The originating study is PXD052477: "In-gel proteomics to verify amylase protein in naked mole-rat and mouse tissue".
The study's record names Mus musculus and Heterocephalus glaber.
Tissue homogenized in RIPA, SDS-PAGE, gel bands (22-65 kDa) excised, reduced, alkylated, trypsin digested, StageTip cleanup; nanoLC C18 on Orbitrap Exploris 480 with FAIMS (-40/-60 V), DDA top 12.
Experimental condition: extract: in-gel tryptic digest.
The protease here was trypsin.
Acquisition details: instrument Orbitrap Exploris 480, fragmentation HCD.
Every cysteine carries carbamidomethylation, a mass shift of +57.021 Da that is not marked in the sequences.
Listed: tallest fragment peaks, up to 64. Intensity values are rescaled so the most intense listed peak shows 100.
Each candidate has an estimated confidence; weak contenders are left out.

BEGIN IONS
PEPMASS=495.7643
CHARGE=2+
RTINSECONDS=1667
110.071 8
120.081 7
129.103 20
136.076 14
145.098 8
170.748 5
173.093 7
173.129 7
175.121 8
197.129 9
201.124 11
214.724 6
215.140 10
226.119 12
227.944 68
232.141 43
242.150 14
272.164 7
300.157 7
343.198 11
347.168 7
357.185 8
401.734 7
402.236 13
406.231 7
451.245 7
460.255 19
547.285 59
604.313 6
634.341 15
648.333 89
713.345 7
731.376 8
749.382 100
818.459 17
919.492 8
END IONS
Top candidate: AGLTTSLDGR (prob. 0.99)
Theoretical neutral mass: 989.5142 Da | Error: -0.1 ppm | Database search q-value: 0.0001 | Neutral mass: 989.514 Da
Marked peaks:
| m/z | ion |
|---|---|
| 173.129 | int(SL-CO) |
| 175.121 | y1 |
| 197.129 | int(LT-H2O) |
| 201.124 | int(SL) |
| 215.140 | int(LT) |
| 232.141 | y2 |
| 242.150 | b3 |
| 272.164 | int(GLT) |
| 343.198 | b4 |
| 347.168 | y3 |
| 451.245 | y9-H2O++ |
| 460.255 | y4 |
| 547.285 | y5 |
| 648.333 | y6 |
| 731.376 | y7-H2O |
| 749.382 | y7 |
| 919.492 | y9 |